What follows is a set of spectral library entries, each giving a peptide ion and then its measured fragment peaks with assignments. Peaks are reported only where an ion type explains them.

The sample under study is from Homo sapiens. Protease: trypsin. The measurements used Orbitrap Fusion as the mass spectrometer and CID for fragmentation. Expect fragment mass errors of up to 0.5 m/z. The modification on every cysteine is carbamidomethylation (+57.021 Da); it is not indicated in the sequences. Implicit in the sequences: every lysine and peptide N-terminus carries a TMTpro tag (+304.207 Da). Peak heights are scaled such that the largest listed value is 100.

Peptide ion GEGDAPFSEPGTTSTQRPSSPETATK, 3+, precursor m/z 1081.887
451.4	5	y1
491.3	4	b2
552.4	4	y2
663.4	52	b4
664.3	10	b4 isotope
724.5	5	y4
734.4	18	b5
735.4	5	b5 isotope
950.6	10	y6
951.5	3	y6 isotope
978.5	4	b7
1012.2	7	b17++
1025.8	89	y17++
1133.8	11	y19++
1147.6	4	b20++
1176.6	7	b9-H2O
1194.6	27	b9
1195.6	14	b9 isotope
1221.7	12	y9
1222.7	4	y9 isotope
1255.9	33	y21++
1260.9	10	b22++
1282.5	11	y22-H2O++ or y22-NH3++
1291.4	100	y22++
1346.8	4	b24++
1377.8	11	y10
1397.4	8	b25++
Est. probability: 99%

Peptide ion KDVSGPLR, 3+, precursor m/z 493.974
175.1	9	y1
369.3	9	b1++
426.7	100	b2++
476.3	16	b3++
487.9	89	p-H2O+++
519.9	12	b4++
548.4	31	b5++
628.4	52	y6
629.4	19	y6 isotope
653.6	75	b7++
743.6	7	y7
Est. probability: 99%

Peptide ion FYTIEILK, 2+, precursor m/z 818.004
451.3	100	y1
452.3	53	b1
564.4	63	y2
615.4	35	b2
677.5	54	y3
716.4	35	b3
806.5	58	y4
807.6	18	y4 isotope
809.0	59	p-H2O++
829.5	23	b4
958.5	67	b5
959.6	31	b5 isotope
1020.7	40	y6
1021.8	15	y6 isotope
1071.6	87	b6
1072.5	26	b6 isotope
1183.7	74	y7
1184.7	90	b7
1185.6	20	b7 isotope
Est. probability: 99%

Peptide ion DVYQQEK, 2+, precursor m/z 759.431
420.3	84	b1
451.4	100	y1
452.3	24	y1 isotope
519.3	47	b2
580.4	43	y2
664.3	21	b3-H2O
682.4	58	b3
691.5	22	y3-NH3
708.5	48	y3
750.3	92	p-H2O++
792.5	22	b4-H2O
810.4	45	b4
819.5	19	y4-NH3
836.5	32	y4
938.5	31	b5
999.6	60	y5
1000.6	22	y5 isotope
1067.5	73	b6
1068.6	30	b6 isotope
1098.7	72	y6
1099.7	23	y6 isotope
Est. probability: 99%

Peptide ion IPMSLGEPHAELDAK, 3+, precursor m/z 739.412
390.4	7	a1
418.3	34	b1
451.3	28	y1
452.3	11	y1 isotope
522.4	44	y2
523.3	8	y2 isotope
544.7	11	y7++
565.5	6	b8++
584.1	18	y8-H2O++
593.1	100	y8++
634.1	69	b9++
637.4	39	y3
638.4	10	y3 isotope
669.6	51	b10++
725.0	11	b11-H2O++
750.6	18	y4
751.5	10	y4 isotope
777.2	9	y12-H2O++
790.6	43	b12++
846.7	7	b5
848.2	68	b13++
879.5	32	y5
883.7	30	b14++
900.1	65	y14++
950.6	29	y6
951.7	10	y6 isotope
1032.7	91	b7
1033.6	40	b7 isotope
1087.8	6	y7
1184.7	15	y8
Est. probability: 99%

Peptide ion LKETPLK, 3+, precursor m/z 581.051
418.3	11	b1
451.3	26	y1
452.3	10	y1 isotope
490.4	55	b3++
540.8	100	b4++
575.1	34	p-H2O+++
646.0	19	b6++
661.5	65	y3
762.6	21	y4
Est. probability: 90%
Could also be: LKETPIK (prob. 5%)